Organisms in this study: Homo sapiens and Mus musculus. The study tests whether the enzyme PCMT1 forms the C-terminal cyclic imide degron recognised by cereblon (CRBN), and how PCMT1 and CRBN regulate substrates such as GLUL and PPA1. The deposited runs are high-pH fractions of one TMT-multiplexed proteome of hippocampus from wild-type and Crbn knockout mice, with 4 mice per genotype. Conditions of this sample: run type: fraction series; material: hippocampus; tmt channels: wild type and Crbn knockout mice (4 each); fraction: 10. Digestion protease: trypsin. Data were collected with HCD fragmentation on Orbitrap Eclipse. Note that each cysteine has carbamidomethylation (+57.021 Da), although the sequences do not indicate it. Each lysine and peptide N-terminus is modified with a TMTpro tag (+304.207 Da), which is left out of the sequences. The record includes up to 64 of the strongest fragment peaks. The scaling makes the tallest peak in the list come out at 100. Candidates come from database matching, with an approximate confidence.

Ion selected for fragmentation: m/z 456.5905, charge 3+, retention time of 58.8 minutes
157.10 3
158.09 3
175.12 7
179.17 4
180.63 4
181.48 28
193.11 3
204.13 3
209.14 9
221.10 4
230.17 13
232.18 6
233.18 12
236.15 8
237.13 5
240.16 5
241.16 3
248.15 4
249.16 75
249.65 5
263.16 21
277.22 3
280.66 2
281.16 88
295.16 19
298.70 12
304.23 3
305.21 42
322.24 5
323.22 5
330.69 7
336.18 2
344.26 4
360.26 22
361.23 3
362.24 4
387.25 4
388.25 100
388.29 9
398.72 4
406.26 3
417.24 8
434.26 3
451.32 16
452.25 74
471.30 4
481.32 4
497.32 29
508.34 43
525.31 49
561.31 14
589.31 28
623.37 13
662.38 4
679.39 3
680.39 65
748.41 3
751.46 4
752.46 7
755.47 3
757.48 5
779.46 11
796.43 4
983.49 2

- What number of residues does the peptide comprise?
  Its length is 7 residues.

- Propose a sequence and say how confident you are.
  M(+15.99)HVGDGK 99%

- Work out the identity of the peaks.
  y1	451.32
y2	508.34
y3	623.37
y4	680.39
y5	779.46
b1	452.25
b2	589.31
b2^2+	295.16
y4-H2O	662.38
b2-CH4SO	525.31
b5-CH4SO	796.43
a2	561.31
tag ion	305.21

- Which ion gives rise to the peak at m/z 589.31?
  The ion observed at m/z 589.31 is b2. It represents the first 2 residues (MH), charge 1+.

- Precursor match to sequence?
  Since the calculated m/z is 456.5914, the error works out to -2.0 ppm.

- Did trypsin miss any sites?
  Zero missed sites.